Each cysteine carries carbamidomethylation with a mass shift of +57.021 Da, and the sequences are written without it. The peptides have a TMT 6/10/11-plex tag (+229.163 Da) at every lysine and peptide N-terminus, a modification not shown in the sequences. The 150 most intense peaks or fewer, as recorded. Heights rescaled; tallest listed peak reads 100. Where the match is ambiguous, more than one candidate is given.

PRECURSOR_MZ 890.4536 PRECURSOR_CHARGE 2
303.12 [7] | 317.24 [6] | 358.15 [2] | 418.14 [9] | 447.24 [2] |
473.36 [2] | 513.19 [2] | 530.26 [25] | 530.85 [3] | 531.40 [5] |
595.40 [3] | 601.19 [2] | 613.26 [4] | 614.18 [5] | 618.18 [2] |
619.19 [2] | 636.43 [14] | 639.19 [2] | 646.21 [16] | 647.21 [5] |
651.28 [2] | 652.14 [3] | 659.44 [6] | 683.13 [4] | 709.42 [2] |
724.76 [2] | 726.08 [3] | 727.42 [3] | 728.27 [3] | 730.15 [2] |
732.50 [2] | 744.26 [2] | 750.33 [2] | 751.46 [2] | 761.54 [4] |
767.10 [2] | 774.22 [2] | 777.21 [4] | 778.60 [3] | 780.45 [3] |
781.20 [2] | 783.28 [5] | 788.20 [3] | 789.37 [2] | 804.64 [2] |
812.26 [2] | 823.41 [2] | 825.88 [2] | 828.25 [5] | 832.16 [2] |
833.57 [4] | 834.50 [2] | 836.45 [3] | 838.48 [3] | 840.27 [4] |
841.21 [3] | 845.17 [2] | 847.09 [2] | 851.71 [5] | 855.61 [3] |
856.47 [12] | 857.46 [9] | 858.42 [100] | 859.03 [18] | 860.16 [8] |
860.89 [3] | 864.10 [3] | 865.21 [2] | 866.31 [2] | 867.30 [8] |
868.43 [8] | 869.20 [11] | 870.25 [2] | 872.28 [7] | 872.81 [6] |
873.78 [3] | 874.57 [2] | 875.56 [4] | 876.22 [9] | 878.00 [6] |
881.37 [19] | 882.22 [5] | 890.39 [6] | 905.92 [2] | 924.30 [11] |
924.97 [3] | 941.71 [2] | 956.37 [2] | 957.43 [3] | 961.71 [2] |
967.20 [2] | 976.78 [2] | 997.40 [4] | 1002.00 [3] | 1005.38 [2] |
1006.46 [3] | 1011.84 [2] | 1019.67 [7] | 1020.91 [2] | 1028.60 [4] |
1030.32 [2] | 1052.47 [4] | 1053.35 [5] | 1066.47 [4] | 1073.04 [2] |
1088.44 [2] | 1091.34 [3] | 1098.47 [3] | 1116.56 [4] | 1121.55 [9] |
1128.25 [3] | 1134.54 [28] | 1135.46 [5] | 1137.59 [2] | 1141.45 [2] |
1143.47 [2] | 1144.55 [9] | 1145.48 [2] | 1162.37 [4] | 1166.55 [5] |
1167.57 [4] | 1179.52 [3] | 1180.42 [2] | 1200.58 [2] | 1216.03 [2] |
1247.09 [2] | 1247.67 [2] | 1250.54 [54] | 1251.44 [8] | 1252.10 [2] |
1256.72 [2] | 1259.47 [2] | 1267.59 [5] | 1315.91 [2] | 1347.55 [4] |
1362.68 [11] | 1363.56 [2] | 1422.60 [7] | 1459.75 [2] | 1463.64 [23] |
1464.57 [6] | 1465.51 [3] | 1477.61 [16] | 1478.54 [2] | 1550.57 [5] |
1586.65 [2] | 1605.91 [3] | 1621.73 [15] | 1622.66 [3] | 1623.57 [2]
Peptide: SPVTLEYDLDDAGR (99%)
Mods: only the fixed ones
Matched intensity: 33%
Protein match: L-seryl-tRNA(Sec) selenium transferase (selA, P0A822)
Residues: 114-127
Measured neutral mass: 1778.893 Da
Stretches of unproven order: P2-V3, Y7-D8, A12-R14
Peak labels: 303.12 y3; 317.24 b1; 418.14 y4; 646.21 y6; 647.21 y6 13C; 709.42 b5-18; 727.42 b5; 838.48 b6-18; 856.47 b6; 881.37 precursor-18^2; 924.30 y8; 1053.35 y9; 1116.56 b8-18; 1134.54 b8; 1135.46 b8 13C; 1166.55 y10; 1167.57 y10 13C; 1247.67 b9; 1250.54 y11-17; 1251.44 y11-17 13C; 1267.59 y11; 1362.68 b10; 1363.56 b10 13C; 1463.64 y13; 1464.57 y13 13C; 1477.61 b11; 1478.54 b11 13C

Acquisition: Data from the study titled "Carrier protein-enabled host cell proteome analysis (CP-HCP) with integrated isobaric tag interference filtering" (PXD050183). Taxon: Escherichia coli. Recorded for this sample: strain: DH5-alpha; material: cell lysate digest; medium: LB broth. The protease here was trypsin. Which instrument and fragmentation? Orbitrap Fusion and CID. Expect fragment mass errors of up to 0.5 m/z.